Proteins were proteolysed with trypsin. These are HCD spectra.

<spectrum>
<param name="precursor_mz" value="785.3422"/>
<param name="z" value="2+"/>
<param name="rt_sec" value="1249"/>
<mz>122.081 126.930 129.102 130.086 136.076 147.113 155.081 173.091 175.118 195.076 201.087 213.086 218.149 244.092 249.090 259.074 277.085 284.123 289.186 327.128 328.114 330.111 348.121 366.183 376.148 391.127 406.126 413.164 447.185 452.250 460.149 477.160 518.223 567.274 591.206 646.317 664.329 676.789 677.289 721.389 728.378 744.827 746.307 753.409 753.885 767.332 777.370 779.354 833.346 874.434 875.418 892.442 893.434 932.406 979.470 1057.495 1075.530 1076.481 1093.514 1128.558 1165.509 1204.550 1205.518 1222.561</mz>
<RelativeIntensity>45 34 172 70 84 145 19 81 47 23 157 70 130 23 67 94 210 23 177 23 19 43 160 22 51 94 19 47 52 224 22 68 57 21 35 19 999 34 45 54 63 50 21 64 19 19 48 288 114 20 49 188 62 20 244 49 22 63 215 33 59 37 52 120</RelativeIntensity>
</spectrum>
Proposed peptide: AEM[Oxidation]ENSLDPDYAAK
How sure: 0.99
Also possible: none close
Elemental formula: C65H100N16O27S
Stretches of unproven order: A1-E2
Ions assigned: 129.102 = y1-H2O, 130.086 = y1-NH3, 136.076 = Imm-Y, 147.113 = y1, 173.091 = a2, 201.087 = b2, 213.086 = internal-DP, 218.149 = y2, 244.092 = internal-EN, 249.090 = internal-EM[Oxidation]-CO, 259.074 = internal-EM[Oxidation]-H2O, 277.085 = internal-EM[Oxidation], 284.123 = b3-CH4SO, 289.186 = y3, 328.114 = internal-DPD, 330.111 = b3-H2O, 348.121 = b3, 376.148 = internal-PDY, 391.127 = internal-M[Oxidation]EN, 406.126 = internal-EM[Oxidation]E, 413.164 = b4-CH4SO, 447.185 = internal-PDYA, 452.250 = y4, 477.160 = b4, 518.223 = internal-PDYAA, 567.274 = y5, 591.206 = b5, 646.317 = y6-H2O, 664.329 = y6, 676.789 = y12-NH3 2+, 677.289 = y12-NH3 2+ iso1, 779.354 = y7, 874.434 = y8-H2O, 875.418 = y8-NH3, 892.442 = y8, 979.470 = y9, 1076.481 = y10-NH3, 1093.514 = y10, 1204.550 = y11-H2O, 1205.518 = y11-NH3, 1222.561 = y11